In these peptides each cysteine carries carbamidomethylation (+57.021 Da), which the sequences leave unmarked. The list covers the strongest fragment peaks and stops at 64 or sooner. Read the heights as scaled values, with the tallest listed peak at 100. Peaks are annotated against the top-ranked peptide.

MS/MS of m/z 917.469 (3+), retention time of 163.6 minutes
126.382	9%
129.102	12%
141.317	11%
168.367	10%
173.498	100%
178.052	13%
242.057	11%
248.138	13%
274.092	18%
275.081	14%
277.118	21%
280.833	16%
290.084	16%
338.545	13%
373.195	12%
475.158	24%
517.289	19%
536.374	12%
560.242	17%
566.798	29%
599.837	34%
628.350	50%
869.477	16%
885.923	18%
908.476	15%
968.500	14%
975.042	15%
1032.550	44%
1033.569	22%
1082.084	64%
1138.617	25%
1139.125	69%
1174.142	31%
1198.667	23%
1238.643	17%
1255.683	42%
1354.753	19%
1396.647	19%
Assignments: y1-H2O (129.102), b3 (275.081), b5 (475.158), y4 (517.289), y10^2+ (599.837), y11^2+ (628.350), y19^2+ (1032.550), y20^2+ (1082.084), y21^2+ (1138.617), y22^2+ (1174.142), y10 (1198.667), y23^2+ (1238.643), y11 (1255.683), y12 (1354.753), b14 (1396.647)
Interpretation: GGCEAIVDTGTSLLVGPVEEVKELQK with a sodium ion in place of a proton (+21.982 Da) (unlocalised) (low)
Neutral mass: 2749.385 Da

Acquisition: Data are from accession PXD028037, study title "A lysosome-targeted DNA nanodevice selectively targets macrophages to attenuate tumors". Organism: Mus musculus. Digested with trypsin. Recorded with HCD fragmentation (instrument: Orbitrap Fusion Lumos).